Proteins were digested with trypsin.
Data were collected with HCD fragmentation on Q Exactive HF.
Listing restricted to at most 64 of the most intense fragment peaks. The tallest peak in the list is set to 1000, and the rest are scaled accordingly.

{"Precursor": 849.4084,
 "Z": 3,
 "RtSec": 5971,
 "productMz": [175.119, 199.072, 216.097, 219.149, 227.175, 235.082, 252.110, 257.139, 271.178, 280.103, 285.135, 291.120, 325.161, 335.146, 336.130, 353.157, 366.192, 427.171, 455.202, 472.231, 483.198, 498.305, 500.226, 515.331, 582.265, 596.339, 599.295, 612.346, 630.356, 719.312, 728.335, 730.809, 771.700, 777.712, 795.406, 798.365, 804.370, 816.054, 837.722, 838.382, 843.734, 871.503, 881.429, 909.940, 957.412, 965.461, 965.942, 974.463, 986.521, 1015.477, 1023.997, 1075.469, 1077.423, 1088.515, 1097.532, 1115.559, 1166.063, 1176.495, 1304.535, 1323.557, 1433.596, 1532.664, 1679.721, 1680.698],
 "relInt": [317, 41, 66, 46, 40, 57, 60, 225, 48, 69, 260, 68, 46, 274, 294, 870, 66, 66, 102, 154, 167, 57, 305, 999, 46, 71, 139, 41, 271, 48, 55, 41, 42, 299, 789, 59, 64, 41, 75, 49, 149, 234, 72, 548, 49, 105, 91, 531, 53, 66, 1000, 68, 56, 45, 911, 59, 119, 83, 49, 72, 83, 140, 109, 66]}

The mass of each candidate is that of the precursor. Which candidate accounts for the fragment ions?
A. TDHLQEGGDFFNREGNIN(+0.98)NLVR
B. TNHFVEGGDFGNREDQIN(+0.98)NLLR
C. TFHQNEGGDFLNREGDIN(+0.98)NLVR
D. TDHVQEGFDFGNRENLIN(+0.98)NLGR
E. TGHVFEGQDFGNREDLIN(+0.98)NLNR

(B)
Number of matched b and y ions: 3 for A, 18 for B, 2 for C, 2 for D and 3 for E.

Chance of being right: 0.98
Identified fragments:
y1 175.12
b2-NH3 199.07
b2 216.10
LL internal 227.18
NH internal 252.11
HF-CO internal 257.14
y2-NH3 271.18
HF internal 285.14
a3 325.16
b3-H2O 335.15
b3-NH3 336.13
b3 353.16
a4 472.23
b4-NH3 483.20
y4-NH3 498.31
b4 500.23
y4 515.33
b5-NH3 582.27
b5 599.30
y5 630.36
b6 728.34
y20^3+ 777.71
y13^2+ 795.41
parent-NH3^3+ 843.73
y7 871.50
y15^2+ 881.43
y16^2+ 909.94
b9 957.41
y17-H2O^2+ 965.46
y17-NH3^2+ 965.94
y17^2+ 974.46
y8 986.52
y18-NH3^2+ 1015.48
y18^2+ 1024.00
y19^2+ 1097.53
y20^2+ 1166.06